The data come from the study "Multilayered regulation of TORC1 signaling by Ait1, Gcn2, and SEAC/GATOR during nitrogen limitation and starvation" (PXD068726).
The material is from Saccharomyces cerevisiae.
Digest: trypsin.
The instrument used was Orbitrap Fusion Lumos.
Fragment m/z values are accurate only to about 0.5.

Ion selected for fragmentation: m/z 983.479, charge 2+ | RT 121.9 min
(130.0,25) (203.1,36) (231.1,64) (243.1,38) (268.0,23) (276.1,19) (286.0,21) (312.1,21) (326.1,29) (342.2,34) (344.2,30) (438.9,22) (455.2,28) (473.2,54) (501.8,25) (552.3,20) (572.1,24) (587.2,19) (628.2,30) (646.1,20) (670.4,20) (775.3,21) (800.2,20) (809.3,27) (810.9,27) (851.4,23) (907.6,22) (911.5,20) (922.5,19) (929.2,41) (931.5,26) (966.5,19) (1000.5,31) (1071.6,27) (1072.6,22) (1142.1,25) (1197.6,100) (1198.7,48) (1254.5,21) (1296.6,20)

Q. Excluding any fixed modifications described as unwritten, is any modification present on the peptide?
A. Yes, the peptide bears phosphorylation on T9.

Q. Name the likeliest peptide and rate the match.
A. {"TEIEVVPLT(ph)EEEQIEK": 0.99}

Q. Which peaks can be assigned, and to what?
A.
ion	m/z
y10-H3PO4+	1197.6
b2+	231.1
b4+	473.2
a2+	203.1
b3+	344.2
y5-H2O+	628.2
b3-H2O+	326.1
b4-H2O+	455.2
y1-NH3+	130.0
b5+	572.1
y6+	775.3
y11-H3PO4+	1296.6
y2+	276.1

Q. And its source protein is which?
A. 27S pre-rRNA (guanosine(2922)-2'-O)-methyltransferase (SPB1, P25582), residues 339 to 354.

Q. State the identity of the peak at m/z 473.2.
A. m/z: 473.2 | Ion: b4+ | Description: the first 4 residues (TEIE), charge 1+

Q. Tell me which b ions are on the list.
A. b2, b3, b4 and b5.